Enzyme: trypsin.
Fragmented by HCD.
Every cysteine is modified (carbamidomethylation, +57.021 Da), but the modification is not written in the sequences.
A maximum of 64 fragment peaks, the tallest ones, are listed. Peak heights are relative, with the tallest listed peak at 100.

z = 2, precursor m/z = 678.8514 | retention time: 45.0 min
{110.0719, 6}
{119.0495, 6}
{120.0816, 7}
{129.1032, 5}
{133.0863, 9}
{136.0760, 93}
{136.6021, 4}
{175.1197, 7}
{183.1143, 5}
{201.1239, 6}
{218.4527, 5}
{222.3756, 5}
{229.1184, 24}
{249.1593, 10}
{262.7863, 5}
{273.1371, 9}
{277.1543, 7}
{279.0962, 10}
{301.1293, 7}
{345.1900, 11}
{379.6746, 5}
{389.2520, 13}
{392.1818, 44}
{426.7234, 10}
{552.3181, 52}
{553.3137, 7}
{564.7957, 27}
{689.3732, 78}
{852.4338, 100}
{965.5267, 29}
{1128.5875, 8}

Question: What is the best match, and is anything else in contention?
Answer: LDYLYHYLTR
ID confidence: firm, 99%
Not ruled out: none

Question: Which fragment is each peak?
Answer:
y1 175.12
y3 389.25
y4 552.32
y5 689.37
y5²⁺ 345.19
y6 852.43
y6²⁺ 426.72
y7 965.53
y8 1128.59
y8²⁺ 564.80
b2 229.12
b3 392.18
a2 201.12
int(YL-CO) 249.16
int(YH-CO) 273.14
int(YL) 277.15
int(DY) 279.10
int(YH) 301.13
imm. H 110.07
imm. Y 136.08

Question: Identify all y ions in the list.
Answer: y1, y3, y4, y5, y6, y7 and y8.